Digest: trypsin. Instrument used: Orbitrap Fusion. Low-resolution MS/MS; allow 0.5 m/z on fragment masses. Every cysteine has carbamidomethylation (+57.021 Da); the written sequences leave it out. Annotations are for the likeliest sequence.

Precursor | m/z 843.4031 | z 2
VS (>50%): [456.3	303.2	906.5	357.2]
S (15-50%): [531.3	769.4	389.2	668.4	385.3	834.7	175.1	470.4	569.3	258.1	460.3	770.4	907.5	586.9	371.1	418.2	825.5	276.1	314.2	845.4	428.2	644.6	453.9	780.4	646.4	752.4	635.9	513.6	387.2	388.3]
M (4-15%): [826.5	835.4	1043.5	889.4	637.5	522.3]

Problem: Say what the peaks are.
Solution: y1 = 175.1, y3 = 303.2, y7^2 = 385.3, y4 = 418.2, y8^2 = 453.9, y9^2 = 522.3, y5 = 531.3, y10^2 = 586.9, y11^2 = 644.6, y6 = 668.4, y7-NH3 or a7 = 752.4, y7 = 769.4, y7 isotope = 770.4, b7 = 780.4, parent-H2O^2 = 834.7, y8-NH3 or a8 = 889.4, y8 = 906.5, y8 isotope = 907.5, y9 = 1043.5

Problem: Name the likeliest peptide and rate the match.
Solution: IGIDDEHHTHLDAGR
Probability: 0.99

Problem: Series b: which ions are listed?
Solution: b7.

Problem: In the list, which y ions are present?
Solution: y1, y3, y4, y5, y6, y7, y8, y9, y10 and y11.

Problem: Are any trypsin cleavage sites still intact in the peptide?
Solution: No missed cleavages.

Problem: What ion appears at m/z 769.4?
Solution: The annotation at m/z 769.4 is y7, which stands for the last 7 residues (THLDAGR), charge 1+.